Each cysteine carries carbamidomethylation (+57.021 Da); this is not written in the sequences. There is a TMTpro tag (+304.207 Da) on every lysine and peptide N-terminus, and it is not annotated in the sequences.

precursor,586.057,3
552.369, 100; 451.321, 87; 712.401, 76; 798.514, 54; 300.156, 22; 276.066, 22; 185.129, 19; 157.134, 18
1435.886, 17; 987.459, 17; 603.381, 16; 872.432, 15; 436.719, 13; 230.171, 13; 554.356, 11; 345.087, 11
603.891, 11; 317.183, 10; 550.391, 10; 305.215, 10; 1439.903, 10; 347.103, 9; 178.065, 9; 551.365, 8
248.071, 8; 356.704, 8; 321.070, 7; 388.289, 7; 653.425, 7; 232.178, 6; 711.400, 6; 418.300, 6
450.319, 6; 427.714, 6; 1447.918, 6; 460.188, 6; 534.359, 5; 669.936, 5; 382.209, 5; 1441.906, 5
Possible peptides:
1. LKEQVVK (0.99)
PTMs: only the fixed ones
Calculated mass: 1755.1440 Da
Intensity explained: 21%
Cleavages seen: 4 of 6
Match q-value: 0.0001
Protein: Aldo-keto reductase family 1 member B1 (Akr1b1, P45376)
Position in protein: 63-69
Protein's organism: Mus musculus
Stretches of unproven order: K2-Q4
Identified fragments: 305.215 -> cleaved tag | 418.300 -> b(1) | 451.321 -> y(1) | 550.391 -> y(2) | 554.356 -> b(4)^2 | 603.891 -> b(5)^2 | 653.425 -> b(6)^2 | 669.936 -> y(6)^2

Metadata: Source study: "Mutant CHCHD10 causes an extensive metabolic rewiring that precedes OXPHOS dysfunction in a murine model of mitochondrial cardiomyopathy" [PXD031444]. Species of origin: Mus musculus. Sample details: material: heart. The proteins had been digested by trypsin. Instrument used: Orbitrap Fusion Lumos. Fragmentation used: HCD.